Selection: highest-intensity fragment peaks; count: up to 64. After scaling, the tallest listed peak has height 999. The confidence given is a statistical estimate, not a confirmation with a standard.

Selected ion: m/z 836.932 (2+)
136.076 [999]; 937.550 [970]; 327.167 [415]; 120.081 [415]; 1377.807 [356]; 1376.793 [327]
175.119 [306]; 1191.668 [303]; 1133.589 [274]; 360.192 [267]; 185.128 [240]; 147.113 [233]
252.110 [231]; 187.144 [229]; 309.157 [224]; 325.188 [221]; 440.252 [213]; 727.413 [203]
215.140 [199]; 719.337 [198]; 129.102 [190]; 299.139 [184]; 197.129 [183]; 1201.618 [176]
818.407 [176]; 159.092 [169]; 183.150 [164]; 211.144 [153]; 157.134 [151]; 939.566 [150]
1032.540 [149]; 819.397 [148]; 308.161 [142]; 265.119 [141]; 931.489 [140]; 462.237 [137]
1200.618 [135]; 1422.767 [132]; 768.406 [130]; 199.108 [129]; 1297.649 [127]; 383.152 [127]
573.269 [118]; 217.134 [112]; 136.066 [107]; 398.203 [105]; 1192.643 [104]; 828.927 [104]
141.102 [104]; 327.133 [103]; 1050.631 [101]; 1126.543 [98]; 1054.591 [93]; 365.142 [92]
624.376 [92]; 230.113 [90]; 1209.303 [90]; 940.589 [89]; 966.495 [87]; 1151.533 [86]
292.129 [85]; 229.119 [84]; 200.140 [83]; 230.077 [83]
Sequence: HNMVHDLVLYLYR
Match confidence: 90%
Modifications: none; Formula: C77H117N21O19S; Monoisotopic mass: 1671.8555 Da; Intensity explained: 19%; Bond coverage: 7 of 12; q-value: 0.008; Neutral mass: 1671.849 Da; Stretches of unproven order: V4-H5, L7-V8, L9-Y12
Interpreted peaks: 175.119 y1 | 727.413 y5 | 939.566 y7 | 1054.591 y8 | 768.406 y12++ | 252.110 b2 | 383.152 b3 | 365.142 b3-H2O | 136.076 imm Y

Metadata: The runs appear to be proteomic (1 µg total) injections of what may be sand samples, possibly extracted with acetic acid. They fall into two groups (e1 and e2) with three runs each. Proteolytic enzyme: trypsin. Tandem mass spectra were obtained by HCD.